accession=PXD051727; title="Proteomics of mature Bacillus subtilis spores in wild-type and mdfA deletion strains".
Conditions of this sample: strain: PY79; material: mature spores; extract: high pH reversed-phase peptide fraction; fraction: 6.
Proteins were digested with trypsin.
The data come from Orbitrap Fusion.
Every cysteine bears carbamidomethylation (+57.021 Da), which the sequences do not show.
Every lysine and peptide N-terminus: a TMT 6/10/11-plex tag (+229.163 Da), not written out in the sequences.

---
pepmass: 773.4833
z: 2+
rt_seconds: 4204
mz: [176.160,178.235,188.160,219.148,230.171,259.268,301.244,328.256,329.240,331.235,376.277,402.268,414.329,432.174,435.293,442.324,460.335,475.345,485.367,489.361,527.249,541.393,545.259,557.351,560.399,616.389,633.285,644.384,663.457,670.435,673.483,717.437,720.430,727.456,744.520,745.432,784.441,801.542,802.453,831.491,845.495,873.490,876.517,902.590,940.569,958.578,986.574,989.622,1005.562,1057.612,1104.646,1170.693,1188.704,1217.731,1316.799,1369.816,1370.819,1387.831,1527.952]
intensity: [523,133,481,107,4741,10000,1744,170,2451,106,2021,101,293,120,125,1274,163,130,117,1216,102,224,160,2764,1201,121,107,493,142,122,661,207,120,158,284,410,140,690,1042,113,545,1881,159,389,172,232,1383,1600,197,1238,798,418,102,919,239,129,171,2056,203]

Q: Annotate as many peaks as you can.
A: 376.277 (y1), 489.361 (y2), 560.399 (y3), 673.483 (y4), 744.520 (y5), 801.542 (y6), 902.590 (y7), 989.622 (y8), 1104.646 (y9), 1217.731 (y10), 329.240 (b1), 442.324 (b2), 557.351 (b3), 644.384 (b4), 745.432 (b5), 802.453 (b6), 873.490 (b7), 986.574 (b8), 1057.612 (b9), 1170.693 (b10), 784.441 (b6-H2O), 301.244 (a1), 414.329 (a2), 616.389 (a4), 717.437 (a5), 845.495 (a7), 958.578 (a8), 230.171 (tag ion)

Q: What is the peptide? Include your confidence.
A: {"VLN(+0.98)STGALALK": 0.99}

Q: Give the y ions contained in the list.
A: y1, y2, y3, y4, y5, y6, y7, y8, y9 and y10.

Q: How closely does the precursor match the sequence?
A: Theoretical m/z = 773.4844, thus error = -1.5 ppm.